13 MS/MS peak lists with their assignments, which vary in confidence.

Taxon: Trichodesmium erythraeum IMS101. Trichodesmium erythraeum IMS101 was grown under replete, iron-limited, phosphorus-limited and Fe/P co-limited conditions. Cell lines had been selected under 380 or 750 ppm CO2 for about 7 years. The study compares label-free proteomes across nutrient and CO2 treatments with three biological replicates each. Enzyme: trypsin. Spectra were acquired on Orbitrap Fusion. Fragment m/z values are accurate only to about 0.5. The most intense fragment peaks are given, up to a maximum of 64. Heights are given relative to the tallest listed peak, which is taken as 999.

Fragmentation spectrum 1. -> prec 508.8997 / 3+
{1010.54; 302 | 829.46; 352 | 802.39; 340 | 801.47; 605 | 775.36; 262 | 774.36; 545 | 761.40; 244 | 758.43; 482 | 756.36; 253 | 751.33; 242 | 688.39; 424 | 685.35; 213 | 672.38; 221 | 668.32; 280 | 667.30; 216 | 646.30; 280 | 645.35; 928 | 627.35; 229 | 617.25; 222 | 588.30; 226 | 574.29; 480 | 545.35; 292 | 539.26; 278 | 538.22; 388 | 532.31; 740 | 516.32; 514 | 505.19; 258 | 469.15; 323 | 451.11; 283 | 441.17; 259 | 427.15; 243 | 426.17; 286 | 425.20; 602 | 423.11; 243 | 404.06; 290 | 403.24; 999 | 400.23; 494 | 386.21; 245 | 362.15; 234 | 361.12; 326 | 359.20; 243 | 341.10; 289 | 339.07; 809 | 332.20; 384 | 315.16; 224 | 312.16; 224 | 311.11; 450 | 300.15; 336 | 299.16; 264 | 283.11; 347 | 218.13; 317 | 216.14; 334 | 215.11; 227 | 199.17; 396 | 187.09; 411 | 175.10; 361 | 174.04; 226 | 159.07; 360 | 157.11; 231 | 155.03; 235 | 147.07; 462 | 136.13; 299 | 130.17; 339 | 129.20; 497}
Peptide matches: not identified
Neutral mass: 1523.677 Da

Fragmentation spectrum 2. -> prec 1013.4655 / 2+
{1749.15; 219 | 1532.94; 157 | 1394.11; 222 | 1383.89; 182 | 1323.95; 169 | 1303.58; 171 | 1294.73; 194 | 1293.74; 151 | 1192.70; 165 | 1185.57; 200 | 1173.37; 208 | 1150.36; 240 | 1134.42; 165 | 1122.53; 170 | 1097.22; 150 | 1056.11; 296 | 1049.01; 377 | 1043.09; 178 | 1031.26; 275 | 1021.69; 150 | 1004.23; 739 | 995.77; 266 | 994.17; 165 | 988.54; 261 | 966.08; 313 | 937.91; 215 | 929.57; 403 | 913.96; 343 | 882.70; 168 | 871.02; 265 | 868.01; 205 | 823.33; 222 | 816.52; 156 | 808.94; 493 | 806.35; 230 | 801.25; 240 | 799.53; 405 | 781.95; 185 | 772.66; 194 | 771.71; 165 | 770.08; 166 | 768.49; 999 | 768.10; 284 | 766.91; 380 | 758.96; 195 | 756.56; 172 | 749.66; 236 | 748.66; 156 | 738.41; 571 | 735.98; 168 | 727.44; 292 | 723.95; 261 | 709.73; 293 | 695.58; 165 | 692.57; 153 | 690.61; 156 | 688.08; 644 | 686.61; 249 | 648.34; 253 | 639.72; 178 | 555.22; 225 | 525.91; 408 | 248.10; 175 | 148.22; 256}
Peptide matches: no peptide assigned
Neutral mass: 2024.916 Da

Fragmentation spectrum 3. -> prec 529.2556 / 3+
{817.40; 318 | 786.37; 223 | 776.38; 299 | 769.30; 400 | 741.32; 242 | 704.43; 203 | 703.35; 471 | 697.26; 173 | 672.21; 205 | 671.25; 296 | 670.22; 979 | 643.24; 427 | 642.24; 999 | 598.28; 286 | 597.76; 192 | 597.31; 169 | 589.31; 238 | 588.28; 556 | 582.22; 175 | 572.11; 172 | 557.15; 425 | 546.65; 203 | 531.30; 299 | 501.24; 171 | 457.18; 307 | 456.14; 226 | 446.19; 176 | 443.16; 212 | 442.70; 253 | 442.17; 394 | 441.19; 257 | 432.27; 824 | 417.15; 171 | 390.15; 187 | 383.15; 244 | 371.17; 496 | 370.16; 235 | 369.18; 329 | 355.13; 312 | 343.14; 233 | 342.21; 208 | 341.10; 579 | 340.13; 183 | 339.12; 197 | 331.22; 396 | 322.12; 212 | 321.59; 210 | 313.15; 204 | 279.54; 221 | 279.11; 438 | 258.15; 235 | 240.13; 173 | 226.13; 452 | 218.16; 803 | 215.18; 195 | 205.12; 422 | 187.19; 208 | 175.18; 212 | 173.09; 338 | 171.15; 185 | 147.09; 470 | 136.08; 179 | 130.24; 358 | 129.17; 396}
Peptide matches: none found
Neutral mass: 1584.745 Da

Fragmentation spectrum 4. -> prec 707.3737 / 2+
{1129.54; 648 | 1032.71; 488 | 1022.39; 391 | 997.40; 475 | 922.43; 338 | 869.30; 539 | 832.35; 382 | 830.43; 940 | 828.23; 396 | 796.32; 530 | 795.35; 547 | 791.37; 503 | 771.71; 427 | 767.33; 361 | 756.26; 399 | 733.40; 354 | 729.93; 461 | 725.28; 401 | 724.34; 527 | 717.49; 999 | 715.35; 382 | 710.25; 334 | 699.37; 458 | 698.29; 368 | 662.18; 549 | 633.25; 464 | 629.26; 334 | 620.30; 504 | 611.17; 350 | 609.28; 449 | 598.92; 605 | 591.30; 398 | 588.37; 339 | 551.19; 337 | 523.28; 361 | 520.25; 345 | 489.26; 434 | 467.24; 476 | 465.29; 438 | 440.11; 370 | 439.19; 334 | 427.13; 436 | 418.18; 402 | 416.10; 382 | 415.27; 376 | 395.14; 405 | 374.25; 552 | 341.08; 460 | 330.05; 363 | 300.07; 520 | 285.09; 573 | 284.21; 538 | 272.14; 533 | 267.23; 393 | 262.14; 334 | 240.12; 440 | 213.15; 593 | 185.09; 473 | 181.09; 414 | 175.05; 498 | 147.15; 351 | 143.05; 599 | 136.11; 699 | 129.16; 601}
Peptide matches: no peptide assigned
Neutral mass: 1412.733 Da

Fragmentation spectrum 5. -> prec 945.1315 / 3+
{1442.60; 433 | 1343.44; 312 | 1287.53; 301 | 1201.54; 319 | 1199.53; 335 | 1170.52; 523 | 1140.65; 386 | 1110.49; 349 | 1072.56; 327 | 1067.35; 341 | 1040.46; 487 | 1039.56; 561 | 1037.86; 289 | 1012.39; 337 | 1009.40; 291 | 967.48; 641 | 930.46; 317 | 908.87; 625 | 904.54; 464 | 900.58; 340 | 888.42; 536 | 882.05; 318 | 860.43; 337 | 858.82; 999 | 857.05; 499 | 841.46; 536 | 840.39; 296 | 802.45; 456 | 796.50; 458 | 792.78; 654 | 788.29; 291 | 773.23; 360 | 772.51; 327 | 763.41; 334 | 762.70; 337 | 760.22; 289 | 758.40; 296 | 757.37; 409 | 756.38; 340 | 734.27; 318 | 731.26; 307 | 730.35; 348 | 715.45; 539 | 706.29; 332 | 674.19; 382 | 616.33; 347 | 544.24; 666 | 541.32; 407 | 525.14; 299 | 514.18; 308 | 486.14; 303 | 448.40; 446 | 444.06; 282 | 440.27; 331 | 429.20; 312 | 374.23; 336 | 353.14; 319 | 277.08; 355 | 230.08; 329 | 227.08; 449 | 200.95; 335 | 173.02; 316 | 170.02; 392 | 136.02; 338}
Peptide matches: not identified
Neutral mass: 2832.373 Da

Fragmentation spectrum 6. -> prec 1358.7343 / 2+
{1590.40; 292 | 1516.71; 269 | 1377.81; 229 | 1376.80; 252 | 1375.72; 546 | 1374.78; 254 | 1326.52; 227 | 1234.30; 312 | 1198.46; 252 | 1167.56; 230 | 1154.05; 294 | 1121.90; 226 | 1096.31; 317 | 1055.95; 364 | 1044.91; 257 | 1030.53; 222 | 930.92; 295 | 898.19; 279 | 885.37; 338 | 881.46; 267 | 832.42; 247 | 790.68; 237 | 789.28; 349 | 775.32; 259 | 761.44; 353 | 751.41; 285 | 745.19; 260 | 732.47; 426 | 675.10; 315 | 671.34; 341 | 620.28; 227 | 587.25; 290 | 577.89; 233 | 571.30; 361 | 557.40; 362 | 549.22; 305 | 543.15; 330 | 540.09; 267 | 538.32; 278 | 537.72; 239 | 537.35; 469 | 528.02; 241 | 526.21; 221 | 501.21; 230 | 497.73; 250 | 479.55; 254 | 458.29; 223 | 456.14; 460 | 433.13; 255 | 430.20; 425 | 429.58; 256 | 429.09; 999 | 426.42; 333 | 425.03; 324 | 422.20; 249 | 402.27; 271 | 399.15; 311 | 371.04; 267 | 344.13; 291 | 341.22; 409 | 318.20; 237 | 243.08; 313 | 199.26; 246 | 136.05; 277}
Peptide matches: no confident match
Neutral mass: 2715.454 Da

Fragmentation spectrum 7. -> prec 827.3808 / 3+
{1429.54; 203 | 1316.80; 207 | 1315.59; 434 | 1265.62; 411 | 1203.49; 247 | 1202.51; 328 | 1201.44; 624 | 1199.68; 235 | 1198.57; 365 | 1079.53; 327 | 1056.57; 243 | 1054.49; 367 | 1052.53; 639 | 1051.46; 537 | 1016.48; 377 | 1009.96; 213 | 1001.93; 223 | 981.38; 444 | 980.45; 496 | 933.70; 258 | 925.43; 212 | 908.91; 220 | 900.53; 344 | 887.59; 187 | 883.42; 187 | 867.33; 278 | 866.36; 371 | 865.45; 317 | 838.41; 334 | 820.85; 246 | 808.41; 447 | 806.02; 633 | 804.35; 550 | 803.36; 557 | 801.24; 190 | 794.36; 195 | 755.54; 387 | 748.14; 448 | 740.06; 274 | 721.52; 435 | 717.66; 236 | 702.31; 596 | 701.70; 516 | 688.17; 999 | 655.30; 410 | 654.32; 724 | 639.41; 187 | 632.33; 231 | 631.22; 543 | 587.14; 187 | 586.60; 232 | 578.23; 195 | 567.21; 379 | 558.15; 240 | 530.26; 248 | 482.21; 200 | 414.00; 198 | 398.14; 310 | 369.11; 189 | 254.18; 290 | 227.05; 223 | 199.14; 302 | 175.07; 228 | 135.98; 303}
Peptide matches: unassigned
Neutral mass: 2479.121 Da

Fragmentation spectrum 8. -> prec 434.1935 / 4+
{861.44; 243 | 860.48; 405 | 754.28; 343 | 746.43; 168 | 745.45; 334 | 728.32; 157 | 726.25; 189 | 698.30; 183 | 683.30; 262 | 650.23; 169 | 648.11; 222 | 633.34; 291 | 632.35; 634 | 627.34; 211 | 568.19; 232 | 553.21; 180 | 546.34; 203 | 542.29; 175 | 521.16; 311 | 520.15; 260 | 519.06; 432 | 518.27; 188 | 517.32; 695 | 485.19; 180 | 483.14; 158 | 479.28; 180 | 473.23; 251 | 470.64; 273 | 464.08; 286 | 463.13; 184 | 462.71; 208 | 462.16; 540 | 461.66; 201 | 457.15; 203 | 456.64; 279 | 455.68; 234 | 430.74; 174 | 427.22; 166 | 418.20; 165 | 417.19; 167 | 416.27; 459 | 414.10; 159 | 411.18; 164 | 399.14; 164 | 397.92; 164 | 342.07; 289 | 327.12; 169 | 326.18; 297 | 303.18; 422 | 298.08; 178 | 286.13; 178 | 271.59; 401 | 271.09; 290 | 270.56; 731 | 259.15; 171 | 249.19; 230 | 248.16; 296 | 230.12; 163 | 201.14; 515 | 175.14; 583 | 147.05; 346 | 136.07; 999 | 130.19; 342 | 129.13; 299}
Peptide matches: unknown
Neutral mass: 1732.745 Da

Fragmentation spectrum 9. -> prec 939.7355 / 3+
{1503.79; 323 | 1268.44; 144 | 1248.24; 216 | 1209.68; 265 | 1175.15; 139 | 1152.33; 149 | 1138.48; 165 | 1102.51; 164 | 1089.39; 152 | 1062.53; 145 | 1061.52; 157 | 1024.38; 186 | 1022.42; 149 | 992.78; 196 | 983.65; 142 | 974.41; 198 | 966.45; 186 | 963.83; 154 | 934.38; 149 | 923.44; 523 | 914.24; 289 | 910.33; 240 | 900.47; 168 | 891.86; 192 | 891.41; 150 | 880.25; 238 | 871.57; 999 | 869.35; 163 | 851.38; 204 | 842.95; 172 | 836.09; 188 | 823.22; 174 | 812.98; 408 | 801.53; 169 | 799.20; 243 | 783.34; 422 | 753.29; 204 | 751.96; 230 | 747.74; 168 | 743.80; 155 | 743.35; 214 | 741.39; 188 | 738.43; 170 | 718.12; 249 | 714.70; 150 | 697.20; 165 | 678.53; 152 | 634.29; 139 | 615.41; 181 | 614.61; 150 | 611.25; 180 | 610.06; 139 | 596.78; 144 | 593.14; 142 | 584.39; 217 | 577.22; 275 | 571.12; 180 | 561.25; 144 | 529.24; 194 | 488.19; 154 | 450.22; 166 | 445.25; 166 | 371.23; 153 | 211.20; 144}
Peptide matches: unknown
Neutral mass: 2816.185 Da

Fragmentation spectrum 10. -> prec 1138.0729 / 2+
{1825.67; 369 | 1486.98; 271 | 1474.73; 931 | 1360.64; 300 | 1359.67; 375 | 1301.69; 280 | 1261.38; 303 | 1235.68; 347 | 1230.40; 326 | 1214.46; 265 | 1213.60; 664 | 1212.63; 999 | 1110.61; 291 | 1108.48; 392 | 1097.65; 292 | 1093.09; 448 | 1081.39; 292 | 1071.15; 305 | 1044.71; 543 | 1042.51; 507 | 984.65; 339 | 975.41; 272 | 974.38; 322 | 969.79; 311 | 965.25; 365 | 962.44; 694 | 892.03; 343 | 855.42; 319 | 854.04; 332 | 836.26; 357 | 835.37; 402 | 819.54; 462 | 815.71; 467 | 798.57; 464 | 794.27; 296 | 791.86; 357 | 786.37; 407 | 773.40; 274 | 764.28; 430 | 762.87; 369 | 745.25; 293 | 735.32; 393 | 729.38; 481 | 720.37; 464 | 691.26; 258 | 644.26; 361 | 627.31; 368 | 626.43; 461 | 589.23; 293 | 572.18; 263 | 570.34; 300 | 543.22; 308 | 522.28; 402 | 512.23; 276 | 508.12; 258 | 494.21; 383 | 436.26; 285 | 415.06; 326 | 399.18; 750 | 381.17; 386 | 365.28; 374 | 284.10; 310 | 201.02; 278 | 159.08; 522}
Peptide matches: no reliable match
Neutral mass: 2274.131 Da

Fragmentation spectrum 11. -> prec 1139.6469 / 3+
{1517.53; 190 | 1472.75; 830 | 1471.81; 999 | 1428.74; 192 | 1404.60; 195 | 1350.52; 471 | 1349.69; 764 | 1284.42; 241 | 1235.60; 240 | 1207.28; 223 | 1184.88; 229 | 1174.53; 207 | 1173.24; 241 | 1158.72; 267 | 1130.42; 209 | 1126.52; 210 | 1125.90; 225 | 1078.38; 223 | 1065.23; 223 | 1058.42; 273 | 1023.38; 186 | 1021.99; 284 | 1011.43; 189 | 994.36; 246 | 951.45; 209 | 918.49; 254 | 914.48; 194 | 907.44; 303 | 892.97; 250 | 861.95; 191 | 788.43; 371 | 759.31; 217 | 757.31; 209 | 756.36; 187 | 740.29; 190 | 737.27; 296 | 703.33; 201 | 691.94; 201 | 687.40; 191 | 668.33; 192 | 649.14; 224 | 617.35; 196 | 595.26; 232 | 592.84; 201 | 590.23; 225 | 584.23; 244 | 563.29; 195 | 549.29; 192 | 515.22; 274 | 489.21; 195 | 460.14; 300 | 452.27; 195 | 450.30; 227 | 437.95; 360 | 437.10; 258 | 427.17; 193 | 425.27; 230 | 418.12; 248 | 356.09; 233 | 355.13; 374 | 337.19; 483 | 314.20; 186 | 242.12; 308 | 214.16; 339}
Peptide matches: unidentified
Neutral mass: 3415.919 Da

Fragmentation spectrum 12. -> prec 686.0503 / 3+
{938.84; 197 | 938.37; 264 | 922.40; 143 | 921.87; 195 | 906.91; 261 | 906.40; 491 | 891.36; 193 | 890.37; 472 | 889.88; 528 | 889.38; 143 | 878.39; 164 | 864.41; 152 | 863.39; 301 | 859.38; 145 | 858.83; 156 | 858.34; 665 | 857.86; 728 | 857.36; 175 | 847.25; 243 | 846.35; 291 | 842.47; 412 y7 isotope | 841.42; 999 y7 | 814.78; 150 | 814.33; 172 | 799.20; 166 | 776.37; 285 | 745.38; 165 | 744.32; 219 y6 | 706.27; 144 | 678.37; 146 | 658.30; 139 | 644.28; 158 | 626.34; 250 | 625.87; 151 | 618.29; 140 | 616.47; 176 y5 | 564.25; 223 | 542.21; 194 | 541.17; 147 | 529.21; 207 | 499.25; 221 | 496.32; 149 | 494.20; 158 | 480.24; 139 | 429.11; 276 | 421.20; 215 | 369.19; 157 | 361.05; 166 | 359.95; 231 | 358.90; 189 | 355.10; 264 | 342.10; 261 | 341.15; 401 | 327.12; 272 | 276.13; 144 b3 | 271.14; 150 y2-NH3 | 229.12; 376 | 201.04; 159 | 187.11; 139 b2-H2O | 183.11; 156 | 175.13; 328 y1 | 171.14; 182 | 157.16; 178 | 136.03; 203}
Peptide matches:
  FGAIMLALVNGQPQQLSLR (35%)
Neutral mass: 2055.129 Da

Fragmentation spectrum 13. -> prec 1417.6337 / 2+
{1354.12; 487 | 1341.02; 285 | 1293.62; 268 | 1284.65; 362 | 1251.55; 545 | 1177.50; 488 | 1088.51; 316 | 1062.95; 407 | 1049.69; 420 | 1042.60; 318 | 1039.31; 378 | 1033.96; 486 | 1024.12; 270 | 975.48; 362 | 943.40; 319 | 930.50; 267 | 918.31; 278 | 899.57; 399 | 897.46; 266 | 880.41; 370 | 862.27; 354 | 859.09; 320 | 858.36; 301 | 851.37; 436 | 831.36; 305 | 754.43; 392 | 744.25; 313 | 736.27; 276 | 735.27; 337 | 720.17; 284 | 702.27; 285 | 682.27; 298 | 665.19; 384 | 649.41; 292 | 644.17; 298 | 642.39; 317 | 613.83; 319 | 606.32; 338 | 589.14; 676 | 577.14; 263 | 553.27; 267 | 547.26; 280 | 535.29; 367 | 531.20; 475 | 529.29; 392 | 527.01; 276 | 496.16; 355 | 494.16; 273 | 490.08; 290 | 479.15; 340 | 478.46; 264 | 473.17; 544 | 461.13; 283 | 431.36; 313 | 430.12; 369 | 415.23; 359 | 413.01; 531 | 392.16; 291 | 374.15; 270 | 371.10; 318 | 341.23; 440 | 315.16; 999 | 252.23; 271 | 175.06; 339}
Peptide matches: not identified
Neutral mass: 2833.253 Da